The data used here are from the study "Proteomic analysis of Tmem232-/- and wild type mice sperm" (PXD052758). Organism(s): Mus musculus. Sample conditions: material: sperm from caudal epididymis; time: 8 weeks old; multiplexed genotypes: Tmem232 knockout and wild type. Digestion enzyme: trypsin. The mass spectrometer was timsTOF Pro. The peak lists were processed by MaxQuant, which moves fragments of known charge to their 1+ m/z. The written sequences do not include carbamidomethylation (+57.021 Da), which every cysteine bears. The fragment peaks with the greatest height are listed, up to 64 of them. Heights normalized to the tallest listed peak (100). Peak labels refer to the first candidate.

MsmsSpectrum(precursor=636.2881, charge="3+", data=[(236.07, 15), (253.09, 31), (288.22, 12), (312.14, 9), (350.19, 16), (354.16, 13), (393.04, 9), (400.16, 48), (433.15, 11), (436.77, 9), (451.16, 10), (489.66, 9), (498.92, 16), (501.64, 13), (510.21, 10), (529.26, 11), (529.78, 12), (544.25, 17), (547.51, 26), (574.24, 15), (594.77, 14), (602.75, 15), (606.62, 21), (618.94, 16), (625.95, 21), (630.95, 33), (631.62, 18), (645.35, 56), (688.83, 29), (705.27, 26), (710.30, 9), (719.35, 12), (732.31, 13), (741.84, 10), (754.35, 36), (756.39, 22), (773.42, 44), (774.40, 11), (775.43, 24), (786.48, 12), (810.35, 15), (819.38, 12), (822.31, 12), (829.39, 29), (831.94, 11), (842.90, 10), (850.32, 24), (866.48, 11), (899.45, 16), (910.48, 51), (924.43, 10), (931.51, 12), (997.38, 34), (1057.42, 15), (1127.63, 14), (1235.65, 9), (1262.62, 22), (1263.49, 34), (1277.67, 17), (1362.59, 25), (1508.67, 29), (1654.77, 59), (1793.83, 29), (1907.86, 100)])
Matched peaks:
- 645.35: y5
- 773.42: y6 +Q
- 910.48: y7 +H
- 688.83: y11^2
- 754.35: y12^2 +M
- 1654.77: y13 +F
- 400.16: b3 +DHF
- 850.32: b7
- 997.38: b8 +F
- 529.26: y4-NH3
- 756.39: y6-NH3
- 819.38: y13-NH3^2
ID: DHFMDGFFHQVEEIR, 99%
Elemental formula: C86H119N23O25S
Precursor mass error: -2.3 ppm
Cleavages seen: 7 of 14
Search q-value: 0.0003
Source protein: Syntaxin-2 (Stx2, Q00262)
Location: 27-41
Observed mass: 1905.842 Da